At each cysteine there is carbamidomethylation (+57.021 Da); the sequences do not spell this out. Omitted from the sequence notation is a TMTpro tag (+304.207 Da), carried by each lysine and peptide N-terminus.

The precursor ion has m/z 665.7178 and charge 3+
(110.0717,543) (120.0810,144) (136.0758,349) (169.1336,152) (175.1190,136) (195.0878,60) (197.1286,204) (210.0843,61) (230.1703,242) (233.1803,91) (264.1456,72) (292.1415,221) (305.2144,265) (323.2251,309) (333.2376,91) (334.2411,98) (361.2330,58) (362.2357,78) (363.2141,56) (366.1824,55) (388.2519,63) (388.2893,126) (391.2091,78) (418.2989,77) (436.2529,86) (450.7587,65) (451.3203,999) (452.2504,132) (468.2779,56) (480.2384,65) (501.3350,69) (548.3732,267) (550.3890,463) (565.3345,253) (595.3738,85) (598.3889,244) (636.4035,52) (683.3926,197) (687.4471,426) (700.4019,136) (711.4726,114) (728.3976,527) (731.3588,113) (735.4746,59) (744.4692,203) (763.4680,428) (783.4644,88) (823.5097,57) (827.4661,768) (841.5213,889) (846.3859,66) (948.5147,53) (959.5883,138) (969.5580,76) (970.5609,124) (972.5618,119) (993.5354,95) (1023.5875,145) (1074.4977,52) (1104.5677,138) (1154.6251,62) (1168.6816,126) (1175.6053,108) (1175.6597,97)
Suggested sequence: M(ox)LYVPVMPGHVK
P(correct): 0.99
Mods: oxidation on M1
Formula: C80[13C]14H153N17[15N]4O21S2
Calculated mass: 1994.1342 Da
Precursor error: -1.3 ppm
Bond coverage: 10 of 11
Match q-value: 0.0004
Protein: Ubiquitin-like modifier-activating enzyme 6 (UBA6, A0A9F2KUC4)
Taxon: Python bivittatus
Peak annotations: 110.0717 (imm(H)), 136.0758 (imm(Y)), 169.1336 (internal VP-CO), 195.0878 (internal GH), 197.1286 (internal VP), 292.1415 (internal PGH), 305.2144 (tag ion), 391.2091 (internal PGHV), 451.3203 (y1), 452.2504 (b1), 501.3350 (b2-CH4SO), 550.3890 (y2), 565.3345 (b2), 687.4471 (y3), 700.4019 (a3), 728.3976 (b3), 744.4692 (y4), 763.4680 (b4-CH4SO), 827.4661 (b4), 841.5213 (y5), 959.5883 (b6-CH4SO), 972.5618 (y6), 1023.5875 (b6), 1154.6251 (b7), 1168.6816 (y8)

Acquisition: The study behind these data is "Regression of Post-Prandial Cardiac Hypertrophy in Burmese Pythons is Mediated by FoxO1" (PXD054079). The material is from Python bivittatus. Digestion was done with trypsin. Instrument: Q Exactive HF-X. Note that fragments of known charge are reported as if singly charged.